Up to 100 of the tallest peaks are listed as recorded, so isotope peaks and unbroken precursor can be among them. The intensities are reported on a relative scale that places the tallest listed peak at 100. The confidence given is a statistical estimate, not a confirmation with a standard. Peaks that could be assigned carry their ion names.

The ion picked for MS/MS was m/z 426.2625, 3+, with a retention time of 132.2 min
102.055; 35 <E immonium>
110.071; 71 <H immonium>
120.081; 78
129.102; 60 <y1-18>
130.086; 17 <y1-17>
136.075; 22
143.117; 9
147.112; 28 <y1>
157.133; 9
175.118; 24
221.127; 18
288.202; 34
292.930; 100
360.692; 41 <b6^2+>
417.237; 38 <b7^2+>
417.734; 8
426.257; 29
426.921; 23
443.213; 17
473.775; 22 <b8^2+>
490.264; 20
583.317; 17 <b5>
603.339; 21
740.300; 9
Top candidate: RSPIEHLLALK - 99%
Mods: none
Chemical formula: C58H101N17O15
Mass error: -0.5 ppm
Matched intensity: 44%
Bonds covered: 5 of 10
From protein: tRNA U34 carboxymethyltransferase (cmoB, Q88MX8)
Protein positions: 199-209
Taxon: Pseudomonas putida
Neutral mass: 1275.766 Da

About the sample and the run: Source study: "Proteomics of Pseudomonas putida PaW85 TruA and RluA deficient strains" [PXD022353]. Species: Pseudomonas putida KT2440. The sample: strain: PaW85 (KT2440 isogenic); material: whole cells; genotype: truA deletion; medium: M9 glucose + casamino acids; time: mid-log phase. Proteins were proteolysed with trypsin. The peptides were measured on LTQ Orbitrap XL.